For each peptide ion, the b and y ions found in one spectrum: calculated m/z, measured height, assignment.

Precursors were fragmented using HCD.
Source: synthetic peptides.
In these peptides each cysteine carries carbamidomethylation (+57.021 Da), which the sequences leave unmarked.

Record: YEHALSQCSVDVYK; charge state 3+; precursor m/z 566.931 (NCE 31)
m/z=147.113; int=32; label=y1 | m/z=293.113; int=4; label=b2 | m/z=307.650; int=3; label=b5++ | m/z=310.176; int=63; label=y2
m/z=312.174; int=3; label=y5++ | m/z=351.166; int=12; label=b6++ | m/z=355.690; int=1; label=y6++ | m/z=409.245; int=27; label=y3
m/z=415.196; int=18; label=b7++ | m/z=430.172; int=37; label=b3 | m/z=435.705; int=12; label=y7++ | m/z=495.211; int=3; label=b8++
m/z=501.209; int=52; label=b4 | m/z=524.271; int=60; label=y4 | m/z=614.293; int=59; label=b5 | m/z=623.340; int=44; label=y5
m/z=645.775; int=1; label=b11++ | m/z=701.325; int=31; label=b6 | m/z=710.372; int=100; label=y6 | m/z=829.384; int=18; label=b7
m/z=870.403; int=67; label=y7 | m/z=989.415; int=4; label=b8 | m/z=998.461; int=2; label=y8 | m/z=1290.542; int=2; label=b11

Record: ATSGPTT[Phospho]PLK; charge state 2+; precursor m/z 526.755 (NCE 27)
m/z=147.113; int=14; label=y1 | m/z=173.092; int=29; label=b2 | m/z=317.146; int=2; label=b4 | m/z=357.250; int=12; label=y3
m/z=368.686; int=27; label=y6++ | m/z=397.196; int=7; label=y7++ | m/z=440.712; int=19; label=y8++ | m/z=491.236; int=12; label=y9++
m/z=736.364; int=30; label=y6 | m/z=793.386; int=34; label=y7 | m/z=880.418; int=100; label=y8 | m/z=981.465; int=2; label=y9

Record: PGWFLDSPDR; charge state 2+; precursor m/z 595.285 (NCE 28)
m/z=155.081; int=27; label=b2 | m/z=175.119; int=17; label=y1 | m/z=290.146; int=2; label=y2 | m/z=341.161; int=56; label=b3
m/z=387.199; int=12; label=y3 | m/z=474.231; int=63; label=y4 | m/z=488.229; int=34; label=b4 | m/z=518.248; int=10; label=y8++
m/z=589.258; int=67; label=y5 | m/z=601.313; int=15; label=b5 | m/z=702.342; int=85; label=y6 | m/z=716.340; int=21; label=b6
m/z=803.372; int=3; label=b7 | m/z=849.410; int=100; label=y7 | m/z=1015.452; int=5; label=b9 | m/z=1035.489; int=38; label=y8
m/z=1092.511; int=69; label=y9

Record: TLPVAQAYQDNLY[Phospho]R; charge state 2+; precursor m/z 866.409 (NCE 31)
m/z=175.119; int=17; label=y1 | m/z=215.139; int=17; label=b2 | m/z=312.192; int=6; label=b3 | m/z=418.149; int=5; label=y2
m/z=482.297; int=4; label=b5 | m/z=645.276; int=27; label=y4 | m/z=661.282; int=6; label=y10++ | m/z=759.343; int=100; label=y12++
m/z=760.303; int=18; label=y5 | m/z=888.361; int=8; label=y6 | m/z=1051.424; int=56; label=y7 | m/z=1122.462; int=63; label=y8
m/z=1250.520; int=6; label=y9 | m/z=1321.557; int=56; label=y10 | m/z=1420.626; int=7; label=y11 | m/z=1517.678; int=17; label=y12

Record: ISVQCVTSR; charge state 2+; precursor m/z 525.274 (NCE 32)
m/z=175.119; int=10; label=y1 | m/z=201.123; int=39; label=b2 | m/z=262.151; int=11; label=y2 | m/z=300.192; int=3; label=b3
m/z=311.652; int=2; label=y5++ | m/z=363.199; int=30; label=y3 | m/z=375.682; int=18; label=y6++ | m/z=425.216; int=10; label=y7++
m/z=428.250; int=3; label=b4 | m/z=462.267; int=29; label=y4 | m/z=468.732; int=2; label=y8++ | m/z=622.298; int=100; label=y5
m/z=750.356; int=96; label=y6 | m/z=849.425; int=51; label=y7 | m/z=936.457; int=70; label=y8

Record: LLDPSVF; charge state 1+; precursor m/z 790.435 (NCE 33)
m/z=166.086; int=6; label=y1 | m/z=227.175; int=17; label=b2 | m/z=265.155; int=27; label=y2 | m/z=342.202; int=45; label=b3
m/z=352.187; int=7; label=y3 | m/z=439.255; int=4; label=b4 | m/z=449.239; int=100; label=y4 | m/z=526.287; int=12; label=b5
m/z=564.266; int=9; label=y5 | m/z=625.356; int=27; label=b6

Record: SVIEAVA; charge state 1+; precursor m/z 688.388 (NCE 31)
m/z=187.108; int=76; label=b2 | m/z=189.123; int=22; label=y2 | m/z=260.160; int=20; label=y3 | m/z=300.192; int=75; label=b3
m/z=429.234; int=77; label=b4 | m/z=500.271; int=100; label=b5

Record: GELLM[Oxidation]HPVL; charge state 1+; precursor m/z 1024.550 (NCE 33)
m/z=187.071; int=5; label=b2 | m/z=231.170; int=3; label=y2 | m/z=300.155; int=38; label=b3 | m/z=328.223; int=41; label=y3
m/z=413.239; int=26; label=b4 | m/z=465.282; int=59; label=y4 | m/z=560.275; int=22; label=b5 | m/z=612.317; int=21; label=y5
m/z=697.334; int=100; label=b6 | m/z=725.401; int=5; label=y6 | m/z=794.387; int=11; label=b7 | m/z=838.486; int=5; label=y7
m/z=893.455; int=20; label=b8

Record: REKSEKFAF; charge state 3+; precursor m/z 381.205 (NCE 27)
m/z=166.086; int=96; label=y1 | m/z=237.123; int=11; label=y2 | m/z=251.143; int=8; label=b4++ | m/z=286.151; int=14; label=b2
m/z=315.664; int=2; label=b5++ | m/z=364.684; int=3; label=y6++ | m/z=379.711; int=28; label=b6++ | m/z=384.192; int=1; label=y3
m/z=414.246; int=27; label=b3 | m/z=428.732; int=1; label=y7++ | m/z=453.246; int=37; label=b7++ | m/z=488.764; int=100; label=b8++
m/z=493.253; int=1; label=y8++ | m/z=501.278; int=2; label=b4 | m/z=512.287; int=10; label=y4 | m/z=630.321; int=8; label=b5
m/z=641.329; int=6; label=y5 | m/z=728.361; int=4; label=y6 | m/z=758.416; int=9; label=b6

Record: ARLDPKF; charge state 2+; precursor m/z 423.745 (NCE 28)
m/z=166.086; int=4; label=y1 | m/z=228.146; int=2; label=b2 | m/z=294.181; int=8; label=y2 | m/z=391.234; int=25; label=y3
m/z=456.257; int=100; label=b4 | m/z=553.309; int=10; label=b5 | m/z=681.404; int=4; label=b6

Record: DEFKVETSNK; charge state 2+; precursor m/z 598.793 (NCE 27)
m/z=147.113; int=12; label=y1 | m/z=245.077; int=62; label=b2 | m/z=261.156; int=12; label=y2 | m/z=348.188; int=12; label=y3
m/z=392.145; int=12; label=b3 | m/z=403.224; int=12; label=y7++ | m/z=449.235; int=38; label=y4 | m/z=476.759; int=100; label=y8++
m/z=520.240; int=6; label=b4 | m/z=541.280; int=19; label=y9++ | m/z=578.278; int=44; label=y5 | m/z=619.309; int=19; label=b5
m/z=677.346; int=94; label=y6 | m/z=748.351; int=19; label=b6 | m/z=805.441; int=44; label=y7 | m/z=952.510; int=31; label=y8